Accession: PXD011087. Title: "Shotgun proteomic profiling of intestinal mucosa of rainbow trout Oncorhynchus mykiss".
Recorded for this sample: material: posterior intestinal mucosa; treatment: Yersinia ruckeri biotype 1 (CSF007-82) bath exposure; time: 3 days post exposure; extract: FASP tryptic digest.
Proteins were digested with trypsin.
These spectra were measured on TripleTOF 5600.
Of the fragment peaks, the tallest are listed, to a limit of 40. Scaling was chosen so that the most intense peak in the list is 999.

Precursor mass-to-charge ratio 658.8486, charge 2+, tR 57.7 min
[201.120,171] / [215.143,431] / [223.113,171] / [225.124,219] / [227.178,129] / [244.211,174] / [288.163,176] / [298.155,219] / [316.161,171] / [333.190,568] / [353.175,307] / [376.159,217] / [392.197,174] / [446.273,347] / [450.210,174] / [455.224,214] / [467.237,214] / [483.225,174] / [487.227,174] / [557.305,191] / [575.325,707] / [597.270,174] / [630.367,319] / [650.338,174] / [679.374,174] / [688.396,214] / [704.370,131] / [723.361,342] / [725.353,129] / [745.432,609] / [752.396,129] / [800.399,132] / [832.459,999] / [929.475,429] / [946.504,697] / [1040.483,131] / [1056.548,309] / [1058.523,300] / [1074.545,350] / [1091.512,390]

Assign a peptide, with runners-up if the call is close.
ELQNSGIELWK - 0.99

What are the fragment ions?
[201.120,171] ? / [215.143,431] a2+ / [223.113,171] ? / [225.124,219] b2-H2O+ / [227.178,129] ? / [244.211,174] ? / [288.163,176] ? / [298.155,219] ? / [316.161,171] y2-NH3+ / [333.190,568] y2+ / [353.175,307] b3-H2O+ / [376.159,217] ? / [392.197,174] ? / [446.273,347] y3+ / [450.210,174] ? / [455.224,214] ? / [467.237,214] ? / [483.225,174] ? / [487.227,174] ? / [557.305,191] y4-H2O+ / [575.325,707] y4+ / [597.270,174] ? / [630.367,319] ? / [650.338,174] precursor-NH3++ / [679.374,174] ? / [688.396,214] y5+ / [704.370,131] ? / [723.361,342] ? / [725.353,129] b7-NH3+ / [745.432,609] y6+ / [752.396,129] ? / [800.399,132] ? / [832.459,999] y7+ / [929.475,429] y8-NH3+ / [946.504,697] y8+ / [1040.483,131] ? / [1056.548,309] y9-H2O+ / [1058.523,300] ? / [1074.545,350] y9+ / [1091.512,390] ?

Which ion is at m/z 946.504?
m/z 946.504: y8+, the last 8 residues (NSGIELWK), charge 1+.

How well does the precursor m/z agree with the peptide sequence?
The mass error is +4.1 ppm, as the calculated m/z is 658.8459.